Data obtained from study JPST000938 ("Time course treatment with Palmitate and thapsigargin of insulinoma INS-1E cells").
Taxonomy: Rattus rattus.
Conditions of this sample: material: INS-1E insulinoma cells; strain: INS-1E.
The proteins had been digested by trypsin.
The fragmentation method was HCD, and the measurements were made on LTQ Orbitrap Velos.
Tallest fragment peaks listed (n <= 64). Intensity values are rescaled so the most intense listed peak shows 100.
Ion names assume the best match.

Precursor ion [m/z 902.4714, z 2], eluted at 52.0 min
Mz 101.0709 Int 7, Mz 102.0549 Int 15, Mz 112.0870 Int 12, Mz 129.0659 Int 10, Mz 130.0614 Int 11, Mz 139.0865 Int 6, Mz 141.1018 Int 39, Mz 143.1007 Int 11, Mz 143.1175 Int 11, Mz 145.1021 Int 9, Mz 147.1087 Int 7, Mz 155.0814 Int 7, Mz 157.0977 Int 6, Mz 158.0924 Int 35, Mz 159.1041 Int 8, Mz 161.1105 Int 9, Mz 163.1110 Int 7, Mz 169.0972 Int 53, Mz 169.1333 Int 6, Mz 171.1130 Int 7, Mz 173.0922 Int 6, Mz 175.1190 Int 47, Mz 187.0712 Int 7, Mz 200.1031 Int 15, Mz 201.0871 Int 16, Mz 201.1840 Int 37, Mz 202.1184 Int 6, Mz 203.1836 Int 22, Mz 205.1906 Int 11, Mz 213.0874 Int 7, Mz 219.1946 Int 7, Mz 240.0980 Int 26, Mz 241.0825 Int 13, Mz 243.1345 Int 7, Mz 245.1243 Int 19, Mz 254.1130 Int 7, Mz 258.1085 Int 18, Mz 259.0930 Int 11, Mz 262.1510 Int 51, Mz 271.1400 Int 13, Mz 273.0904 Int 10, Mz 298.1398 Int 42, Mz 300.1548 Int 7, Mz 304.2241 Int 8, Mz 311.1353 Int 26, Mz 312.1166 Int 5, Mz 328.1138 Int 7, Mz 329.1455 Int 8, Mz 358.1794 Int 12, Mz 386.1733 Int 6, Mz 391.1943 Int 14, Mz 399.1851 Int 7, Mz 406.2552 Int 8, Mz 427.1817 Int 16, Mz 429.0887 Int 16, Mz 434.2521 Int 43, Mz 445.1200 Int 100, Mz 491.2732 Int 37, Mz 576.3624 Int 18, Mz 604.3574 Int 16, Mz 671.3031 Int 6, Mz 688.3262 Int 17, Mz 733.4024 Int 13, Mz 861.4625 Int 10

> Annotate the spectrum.
* 175.1190 = y1
* 262.1510 = y2
* 391.1943 = y3
* 688.3262 = y6
* 434.2521 = b1
* 491.2732 = b2
* 604.3574 = b3
* 733.4024 = b4
* 861.4625 = b5
* 158.0924 = y1-NH3
* 245.1243 = y2-NH3
* 671.3031 = y6-NH3
* 576.3624 = a3
* 271.1400 = int(QAA)
* 298.1398 = int(PAE)
* 300.1548 = int(GLE)
* 311.1353 = int(EQA-H2O)
* 329.1455 = int(EQA)
* 427.1817 = int(PAEE)
* 101.0709 = Q immonium
* 102.0549 = E immonium
* 112.0870 = R-NH3 immonium

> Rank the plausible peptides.
[iTRAQ8plex]-EGLEQAALPAEESR, firm

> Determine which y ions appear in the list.
y1, y2, y3 and y6.

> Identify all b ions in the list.
b1, b2, b3, b4 and b5.

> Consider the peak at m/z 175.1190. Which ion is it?
Peak at m/z 175.1190, assigned y1: the last residue (R), charge 1+.